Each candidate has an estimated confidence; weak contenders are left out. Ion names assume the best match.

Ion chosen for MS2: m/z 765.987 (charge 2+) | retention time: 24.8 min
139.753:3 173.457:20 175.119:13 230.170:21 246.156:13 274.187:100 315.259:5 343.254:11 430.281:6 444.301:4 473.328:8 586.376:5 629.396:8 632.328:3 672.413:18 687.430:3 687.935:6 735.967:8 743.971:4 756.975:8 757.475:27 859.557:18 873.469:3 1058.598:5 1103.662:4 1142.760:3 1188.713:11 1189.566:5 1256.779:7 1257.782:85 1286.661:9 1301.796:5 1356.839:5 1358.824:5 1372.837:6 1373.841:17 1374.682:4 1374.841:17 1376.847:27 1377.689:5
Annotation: 175.12 (y(1)), 274.19 (y(2)), 859.56 (y(5)), 430.28 (y(5) 2+), 1188.71 (y(8)), 343.25 (b(1)), 444.30 (b(2)), 672.41 (b(4)), 1142.76 (b(6)), 1257.78 (b(7)), 629.40 (b(7) 2+), 1356.84 (b(8)), 315.26 (a(1)), 756.98 (p-H2O 2+), 757.48 (p-NH3 2+), 586.38 (int. LDK(+229.16)), 230.17 (cleaved tag)
Proposed peptides:
  (+229.16)-LTLDK(+229.16)LDVR | 99%
Modifications: a TMT 6/10/11-plex tag on the N-terminus and a TMT 6/10/11-plex tag on K5
Elemental formula: C63[13C]8H125N15[15N]2O19
Explained intensity: 65%
Bond coverage: 6 of 8
Source protein: Phosphoglycerate kinase 2 (PGK2, P07205)
Species: Homo sapiens
Observed mass: 1529.959 Da
Order not shown by the fragments: L3-D4, K5-L6

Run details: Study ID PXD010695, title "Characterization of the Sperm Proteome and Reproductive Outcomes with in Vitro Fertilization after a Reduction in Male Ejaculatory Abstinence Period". Sample: Homo sapiens. Recorded for this sample: material: sperm from semen; clinical group: normal. The digesting enzyme was trypsin. MS2 spectra: HCD, acquired on Orbitrap Fusion.